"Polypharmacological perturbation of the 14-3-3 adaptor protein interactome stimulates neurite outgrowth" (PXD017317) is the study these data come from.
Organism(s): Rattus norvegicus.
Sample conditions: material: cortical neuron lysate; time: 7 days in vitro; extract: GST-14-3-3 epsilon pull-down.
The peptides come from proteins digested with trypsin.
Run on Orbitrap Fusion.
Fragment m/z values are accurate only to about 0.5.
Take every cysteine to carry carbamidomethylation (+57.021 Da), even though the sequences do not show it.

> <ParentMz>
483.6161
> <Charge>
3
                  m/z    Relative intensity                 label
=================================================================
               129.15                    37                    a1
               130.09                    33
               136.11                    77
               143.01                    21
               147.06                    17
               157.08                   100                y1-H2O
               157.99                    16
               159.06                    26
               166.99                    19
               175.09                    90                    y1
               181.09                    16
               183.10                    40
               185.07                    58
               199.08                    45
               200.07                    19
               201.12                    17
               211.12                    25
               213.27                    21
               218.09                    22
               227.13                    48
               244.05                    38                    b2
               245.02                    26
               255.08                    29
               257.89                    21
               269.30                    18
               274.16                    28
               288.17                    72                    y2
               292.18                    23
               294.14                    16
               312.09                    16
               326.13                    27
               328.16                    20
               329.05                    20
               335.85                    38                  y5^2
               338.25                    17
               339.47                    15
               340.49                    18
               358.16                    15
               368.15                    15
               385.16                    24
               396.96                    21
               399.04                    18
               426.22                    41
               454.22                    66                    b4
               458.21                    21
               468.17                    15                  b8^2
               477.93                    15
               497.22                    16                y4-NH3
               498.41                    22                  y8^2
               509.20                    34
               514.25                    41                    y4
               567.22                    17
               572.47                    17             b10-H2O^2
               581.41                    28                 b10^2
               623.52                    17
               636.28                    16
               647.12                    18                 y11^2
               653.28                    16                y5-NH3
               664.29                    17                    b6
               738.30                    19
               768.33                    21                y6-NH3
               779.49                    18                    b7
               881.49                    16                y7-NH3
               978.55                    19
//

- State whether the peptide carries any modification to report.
  No.

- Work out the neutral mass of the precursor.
  1447.826 Da, from (m/z − 1.00728) × 3.

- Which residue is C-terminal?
  Residue: arginine (R).

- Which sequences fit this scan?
  RSPIPLDRPELR (0.99)

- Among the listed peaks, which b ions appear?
  b2, b4, b6, b7, b8 and b10.